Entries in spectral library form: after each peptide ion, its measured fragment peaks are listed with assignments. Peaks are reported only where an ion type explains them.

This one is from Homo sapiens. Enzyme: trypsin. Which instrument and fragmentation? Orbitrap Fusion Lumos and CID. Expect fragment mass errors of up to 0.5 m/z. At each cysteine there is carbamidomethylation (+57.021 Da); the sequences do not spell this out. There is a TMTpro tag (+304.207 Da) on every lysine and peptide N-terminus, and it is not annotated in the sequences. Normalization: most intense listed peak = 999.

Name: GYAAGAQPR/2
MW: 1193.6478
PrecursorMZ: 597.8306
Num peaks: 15
255.18 300 y2-NH3
272.25 133 y2
362.35 158 b1
525.36 333 b2
528.39 142 y5
568.33 140 a3
588.91 288 p-H2O++
667.45 227 b4
670.43 217 y7
724.37 144 b5
795.45 257 b6
833.51 243 y8
923.53 999 b7
924.51 167 b7 M+1
1020.49 90 b8
How sure: 99%